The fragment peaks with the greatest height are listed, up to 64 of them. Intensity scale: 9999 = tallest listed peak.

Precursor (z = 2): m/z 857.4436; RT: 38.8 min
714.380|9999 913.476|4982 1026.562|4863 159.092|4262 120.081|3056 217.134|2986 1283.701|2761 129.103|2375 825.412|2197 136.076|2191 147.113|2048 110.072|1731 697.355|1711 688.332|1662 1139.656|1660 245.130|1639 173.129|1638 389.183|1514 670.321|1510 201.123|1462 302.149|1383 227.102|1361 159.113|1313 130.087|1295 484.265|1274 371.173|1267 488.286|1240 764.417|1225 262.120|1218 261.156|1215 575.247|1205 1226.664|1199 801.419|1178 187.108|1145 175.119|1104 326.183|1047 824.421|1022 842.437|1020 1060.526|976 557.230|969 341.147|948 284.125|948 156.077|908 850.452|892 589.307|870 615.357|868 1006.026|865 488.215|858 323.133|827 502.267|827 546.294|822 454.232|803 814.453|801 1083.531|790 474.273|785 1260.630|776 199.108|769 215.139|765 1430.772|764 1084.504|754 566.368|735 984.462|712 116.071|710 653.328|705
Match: ADPFGSILAQPENLNK - almost certain
Modified residues: none | Precursor error: -0.4 ppm | Share of listed intensity explained: 70% | Bonds covered: 12 of 15 | Measured neutral mass: 1712.873 Da
Peak labels: 714.380 y6 | 913.476 y8 | 1026.562 y9 | 120.081 imm(F) | 217.134 int. PF-CO | 1283.701 y12 | 129.103 y1-H2O | 825.412 y7-NH3 | 147.113 y1 | 697.355 y6-NH3 | 688.332 b7 | 1139.656 y10 | 245.130 int. PF | 173.129 int. SI-CO | 389.183 int. PFGS | 670.321 b7-H2O | 201.123 int. SI | 302.149 int. PFG | 227.102 int. PE | 130.087 y1-NH3 | 488.286 y4 | 764.417 y14^2+ | 261.156 y2 | 575.247 b6 | 1226.664 y11 | 801.419 b8 | 824.421 y7-H2O | 842.437 y7 | 557.230 b6-H2O | 341.147 int. PEN | 284.125 b3 | 488.215 b5 | 323.133 int. PEN-H2O | 502.267 int. PFGSI | 454.232 int. PENL | 199.108 int. PE-CO | 1430.772 y13

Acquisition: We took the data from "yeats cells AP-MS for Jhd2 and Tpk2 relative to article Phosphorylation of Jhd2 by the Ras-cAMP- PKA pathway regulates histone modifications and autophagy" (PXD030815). The sample comes from Saccharomyces cerevisiae. Digestion of the proteins employed trypsin. MS2 spectra: HCD, acquired on Q Exactive HF.